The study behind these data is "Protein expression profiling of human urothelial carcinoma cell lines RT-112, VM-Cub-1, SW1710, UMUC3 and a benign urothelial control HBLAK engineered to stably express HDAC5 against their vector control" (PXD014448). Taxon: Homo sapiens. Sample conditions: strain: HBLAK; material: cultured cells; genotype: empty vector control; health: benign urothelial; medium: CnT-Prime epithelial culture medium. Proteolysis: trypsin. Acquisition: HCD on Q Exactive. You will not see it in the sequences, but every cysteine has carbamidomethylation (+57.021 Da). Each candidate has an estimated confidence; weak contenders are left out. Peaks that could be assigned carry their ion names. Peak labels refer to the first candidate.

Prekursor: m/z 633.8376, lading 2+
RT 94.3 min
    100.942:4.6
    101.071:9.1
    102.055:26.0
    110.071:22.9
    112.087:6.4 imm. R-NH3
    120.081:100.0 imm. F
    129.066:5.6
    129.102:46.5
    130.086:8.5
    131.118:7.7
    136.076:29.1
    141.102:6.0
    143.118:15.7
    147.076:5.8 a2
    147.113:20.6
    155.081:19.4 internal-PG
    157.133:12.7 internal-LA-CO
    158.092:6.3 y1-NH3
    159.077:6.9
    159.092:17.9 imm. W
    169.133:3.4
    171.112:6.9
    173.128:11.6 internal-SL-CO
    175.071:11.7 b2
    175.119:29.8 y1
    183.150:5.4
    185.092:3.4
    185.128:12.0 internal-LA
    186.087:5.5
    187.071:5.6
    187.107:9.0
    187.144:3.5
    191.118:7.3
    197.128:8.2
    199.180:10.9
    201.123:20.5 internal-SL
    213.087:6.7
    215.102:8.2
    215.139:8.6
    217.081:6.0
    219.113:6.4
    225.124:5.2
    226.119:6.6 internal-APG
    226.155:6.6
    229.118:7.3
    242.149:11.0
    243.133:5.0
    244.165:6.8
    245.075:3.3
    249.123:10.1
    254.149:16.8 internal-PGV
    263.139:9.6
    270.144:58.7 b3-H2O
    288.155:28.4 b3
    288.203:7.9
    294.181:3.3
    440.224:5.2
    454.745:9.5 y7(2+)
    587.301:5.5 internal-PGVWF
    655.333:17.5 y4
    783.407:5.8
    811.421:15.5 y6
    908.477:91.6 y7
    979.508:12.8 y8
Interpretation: SSLAPGVWFFR, probability 0.99
Mods: none; Theoretical neutral mass: 1265.6557 Da; Mass error: +3.9 ppm; Matched intensity: 56%; Bonds covered: 6 of 10; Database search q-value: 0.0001; From protein: Glucose-6-phosphate exchanger SLC37A2 (SLC37A2, Q8TED4); Protein's organism: Homo sapiens